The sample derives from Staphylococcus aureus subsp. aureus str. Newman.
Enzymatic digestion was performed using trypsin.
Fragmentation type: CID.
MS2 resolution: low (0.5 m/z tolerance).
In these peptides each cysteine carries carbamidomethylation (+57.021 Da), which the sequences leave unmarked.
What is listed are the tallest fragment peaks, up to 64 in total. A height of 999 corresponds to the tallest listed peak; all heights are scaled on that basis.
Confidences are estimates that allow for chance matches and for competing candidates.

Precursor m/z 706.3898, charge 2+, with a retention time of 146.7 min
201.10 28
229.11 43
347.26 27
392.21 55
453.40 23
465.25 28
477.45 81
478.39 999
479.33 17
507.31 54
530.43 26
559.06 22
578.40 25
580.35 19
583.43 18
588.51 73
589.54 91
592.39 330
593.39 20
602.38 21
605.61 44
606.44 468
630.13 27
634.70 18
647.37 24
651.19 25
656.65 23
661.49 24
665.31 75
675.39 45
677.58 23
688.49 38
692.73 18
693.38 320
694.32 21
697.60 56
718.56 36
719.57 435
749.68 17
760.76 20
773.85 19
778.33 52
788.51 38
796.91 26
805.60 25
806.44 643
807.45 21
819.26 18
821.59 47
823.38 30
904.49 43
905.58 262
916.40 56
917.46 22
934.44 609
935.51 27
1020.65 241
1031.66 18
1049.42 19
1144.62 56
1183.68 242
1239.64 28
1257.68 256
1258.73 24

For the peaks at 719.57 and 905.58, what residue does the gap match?
The two peaks differ by 186.01; this matches tryptophan (W), residue mass 186.08.

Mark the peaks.
- y4, 478.39
- y5, 606.44
- y6, 719.57
- y7, 905.58
- y7++, 453.40
- y8, 1020.65
- y9, 1183.68
- y9++, 592.39
- b2, 229.11
- b3, 392.21
- b4, 507.31
- b5, 693.38
- b6, 806.44
- b7, 934.44
- b9, 1144.62
- b10, 1257.68
- y5-NH3, 589.54
- b5-H2O, 675.39
- b6-H2O, 788.51
- b7-H2O, 916.40
- b10-H2O, 1239.64
- a2, 201.10
- a5, 665.31
- p-H2O++, 697.60
- b5 iso1, 694.32
- b6 iso1, 807.45
- b7 iso1, 935.51
- b10 iso1, 1258.73

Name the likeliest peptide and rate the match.
DIYDWLQPLLK[+8.0142] (prob. 0.99)

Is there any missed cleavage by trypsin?
Count: 0.

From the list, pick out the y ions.
y4, y5, y6, y7, y8 and y9.